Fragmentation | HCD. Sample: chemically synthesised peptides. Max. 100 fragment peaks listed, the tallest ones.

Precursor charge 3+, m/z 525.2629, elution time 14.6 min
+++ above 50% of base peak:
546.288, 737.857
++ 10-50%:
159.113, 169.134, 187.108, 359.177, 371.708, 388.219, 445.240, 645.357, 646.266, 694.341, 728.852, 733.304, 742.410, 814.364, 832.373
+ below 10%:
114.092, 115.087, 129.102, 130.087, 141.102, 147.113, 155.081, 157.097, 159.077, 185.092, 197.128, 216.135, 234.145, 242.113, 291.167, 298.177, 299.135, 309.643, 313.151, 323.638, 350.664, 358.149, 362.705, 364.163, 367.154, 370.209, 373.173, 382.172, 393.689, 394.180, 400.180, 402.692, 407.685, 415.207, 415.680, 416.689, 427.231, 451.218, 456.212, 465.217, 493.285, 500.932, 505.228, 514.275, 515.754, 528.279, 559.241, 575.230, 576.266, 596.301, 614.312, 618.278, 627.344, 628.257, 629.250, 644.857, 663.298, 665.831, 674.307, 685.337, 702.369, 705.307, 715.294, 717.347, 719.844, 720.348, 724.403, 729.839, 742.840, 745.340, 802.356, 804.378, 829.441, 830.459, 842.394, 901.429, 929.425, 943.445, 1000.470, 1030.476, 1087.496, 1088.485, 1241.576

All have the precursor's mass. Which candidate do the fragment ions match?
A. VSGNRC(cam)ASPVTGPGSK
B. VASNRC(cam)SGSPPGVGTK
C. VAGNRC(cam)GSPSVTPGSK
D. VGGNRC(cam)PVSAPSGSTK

VSGNRC(cam)ASPVTGPGSK, option A.

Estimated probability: 99%
Peak identities: y15++ (737.857), y6 (546.288), y8 (742.410), y14++ (694.341), y5 (445.240), y4 (388.219), b8 (832.373), y8++ (371.708), y7 (645.357), a2 (159.113), y15-H2O++ (728.852), PV-CO internal (169.134), b2 (187.108), b8-H2O (814.364), a8 (804.378), y1-H2O (129.102), b7 (745.340), y9 (829.441), PV internal (197.128), b9 (929.425), y14-H2O++ (685.337), y6-H2O (528.279), a7 (717.347), y1 (147.113), b8-H2O++ (407.685), y2 (234.145), b9++ (465.217), y8-H2O (724.403), b8++ (416.689), y4-H2O (370.209), y5-H2O (427.231), b9-H2O++ (456.212), y8-H2O++ (362.705), y1-NH3 (130.087), SGNR internal (415.207), a9 (901.429), GPGS internal (299.135), b6 (674.307), b7++ (373.173), GP internal (155.081), PGS internal (242.113), y13++ (665.831), SP internal (185.092), a3 (216.135), y3 (291.167), SP-CO internal (157.097), b5 (514.275), PVT internal (298.177), y7-H2O (627.344), AS internal (159.077), TGPG internal (313.151)